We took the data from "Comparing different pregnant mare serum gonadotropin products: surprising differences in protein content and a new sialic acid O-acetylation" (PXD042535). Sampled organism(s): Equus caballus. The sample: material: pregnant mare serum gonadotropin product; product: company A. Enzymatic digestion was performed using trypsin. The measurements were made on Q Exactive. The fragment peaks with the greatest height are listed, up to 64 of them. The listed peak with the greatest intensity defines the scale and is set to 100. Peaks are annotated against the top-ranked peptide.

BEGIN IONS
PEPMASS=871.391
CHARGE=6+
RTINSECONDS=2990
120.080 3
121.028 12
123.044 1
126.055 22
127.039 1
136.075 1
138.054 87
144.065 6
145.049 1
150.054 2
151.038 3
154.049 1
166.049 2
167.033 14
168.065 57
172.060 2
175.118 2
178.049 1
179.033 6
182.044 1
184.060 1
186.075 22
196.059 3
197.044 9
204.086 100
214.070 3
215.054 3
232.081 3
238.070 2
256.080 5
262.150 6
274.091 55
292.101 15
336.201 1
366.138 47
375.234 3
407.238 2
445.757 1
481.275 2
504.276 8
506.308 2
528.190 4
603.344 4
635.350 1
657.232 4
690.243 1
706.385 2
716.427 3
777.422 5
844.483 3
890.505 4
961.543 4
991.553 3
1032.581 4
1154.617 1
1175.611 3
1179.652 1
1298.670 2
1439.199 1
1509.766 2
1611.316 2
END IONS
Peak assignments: {"y1": 175.12, "y2": 262.15, "y3": 375.23, "y4": 504.28, "y5": 603.34, "y6": 716.43, "y7": 844.48, "y8": 991.55, "y9": 1154.62, "y11": 1298.67, "b3": 336.20, "b4": 407.24, "b5": 506.31, "b6": 635.35, "b7": 706.39, "b8": 777.42, "b9": 890.51, "b9(2+)": 445.76, "b10": 961.54, "b10(2+)": 481.28, "b11": 1032.58, "b12": 1179.65, "HexNAc fragment": 138.05, "HexNAc fragment": 144.07, "HexNAc-2H2O": 168.07, "HexNAc-H2O": 186.08, "HexNAc": 204.09, "NeuAc-H2O": 274.09, "NeuAc": 292.10, "HexHexNAc": 366.14, "Hex2HexNAc": 528.19, "HexHexNAcNeuAc": 657.23, "Y0(2+)": 1509.77, "Y1(2+)": 1611.32, "immonium F": 120.08, "immonium Y": 136.08}
Suggested sequence: VVHAVEAALAAFNAQNN(+2204.77)GSYFQLVEISR, probability 90%
Mods: an N-glycan of composition HexNAc4Hex5NeuAc2 on N17 | Theoretical neutral mass: 5222.3084 Da | Share of listed intensity explained: 82% | Bond coverage: 20 of 27 | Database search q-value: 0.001 | Protein: Alpha-2-HS-glycoprotein (AHSG, A0A5F5Q0V8) | Residues: 159-186 | Protein's organism: Equus caballus | Observed mass: 5222.302 Da